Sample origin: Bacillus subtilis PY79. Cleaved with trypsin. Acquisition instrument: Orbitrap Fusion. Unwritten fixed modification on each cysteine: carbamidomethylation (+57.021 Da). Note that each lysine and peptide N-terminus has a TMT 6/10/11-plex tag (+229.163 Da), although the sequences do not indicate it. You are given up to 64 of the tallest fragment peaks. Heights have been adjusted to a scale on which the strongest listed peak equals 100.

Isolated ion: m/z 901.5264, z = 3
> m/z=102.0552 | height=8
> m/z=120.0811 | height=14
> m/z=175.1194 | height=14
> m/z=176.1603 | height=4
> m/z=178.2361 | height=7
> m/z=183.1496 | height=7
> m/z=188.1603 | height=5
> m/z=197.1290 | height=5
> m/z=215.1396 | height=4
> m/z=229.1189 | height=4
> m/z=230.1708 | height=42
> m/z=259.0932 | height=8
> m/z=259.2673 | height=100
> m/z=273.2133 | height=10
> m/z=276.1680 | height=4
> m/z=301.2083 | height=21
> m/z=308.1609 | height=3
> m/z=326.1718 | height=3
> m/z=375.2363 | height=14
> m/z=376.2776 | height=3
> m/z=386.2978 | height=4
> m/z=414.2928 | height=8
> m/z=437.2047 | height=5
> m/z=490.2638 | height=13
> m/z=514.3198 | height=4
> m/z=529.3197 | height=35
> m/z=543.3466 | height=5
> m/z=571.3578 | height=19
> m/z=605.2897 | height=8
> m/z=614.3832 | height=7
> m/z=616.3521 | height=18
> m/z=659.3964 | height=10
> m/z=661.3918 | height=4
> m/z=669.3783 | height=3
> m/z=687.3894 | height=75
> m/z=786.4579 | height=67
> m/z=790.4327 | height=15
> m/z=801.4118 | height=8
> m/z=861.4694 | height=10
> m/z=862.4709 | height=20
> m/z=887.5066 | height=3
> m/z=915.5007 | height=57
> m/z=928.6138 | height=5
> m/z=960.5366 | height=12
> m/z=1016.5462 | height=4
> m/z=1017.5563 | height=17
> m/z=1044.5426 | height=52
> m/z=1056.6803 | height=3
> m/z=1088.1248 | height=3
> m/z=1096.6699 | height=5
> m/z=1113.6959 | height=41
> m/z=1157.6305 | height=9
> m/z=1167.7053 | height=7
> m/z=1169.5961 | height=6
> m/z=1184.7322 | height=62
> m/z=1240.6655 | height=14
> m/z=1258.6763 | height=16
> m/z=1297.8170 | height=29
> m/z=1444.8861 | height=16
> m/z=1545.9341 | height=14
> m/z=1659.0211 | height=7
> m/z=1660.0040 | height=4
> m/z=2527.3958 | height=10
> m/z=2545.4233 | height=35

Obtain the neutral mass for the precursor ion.
From (m/z − 1.00728) × 3 we get 2701.557 Da.

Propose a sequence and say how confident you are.
AIDSAVEELTFIAGQKPVVTR [good, 90%]

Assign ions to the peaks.
102.0552 is imm E, 120.0811 is imm F, 175.1194 is y1, 197.1290 is internal PV, 215.1396 is internal LT, 229.1189 is internal ID, 230.1708 is cleaved tag, 259.0932 is internal EE, 273.2133 is a1, 276.1680 is y2, 301.2083 is b1, 375.2363 is y3, 386.2978 is a2, 414.2928 is b2, 529.3197 is b3, 543.3466 is internal GQK, 571.3578 is y5, 614.3832 is internal AGQK, 616.3521 is b4, 659.3964 is a5, 669.3783 is b5-H2O, 687.3894 is b5, 786.4579 is b6, 887.5066 is a7, 915.5007 is b7, 928.6138 is y6, 1016.5462 is a8, 1044.5426 is b8, 1056.6803 is y7, 1096.6699 is y8-NH3, 1113.6959 is y8, 1157.6305 is b9, 1167.7053 is y9-NH3, 1184.7322 is y9, 1240.6655 is b10-H2O, 1258.6763 is b10, 1297.8170 is y10, 1444.8861 is y11, 1545.9341 is y12, 1659.0211 is y13

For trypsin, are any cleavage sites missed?
No, none.

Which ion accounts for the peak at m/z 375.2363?
The peak at m/z 375.2363 is the ion y3, which here means the last 3 residues (VTR), charge 1+.

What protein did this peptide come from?
Large ribosomal subunit protein uL5 (rplE, P12877), residues 49 to 69.

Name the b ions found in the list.
b1, b2, b3, b4, b5, b6, b7, b8, b9 and b10.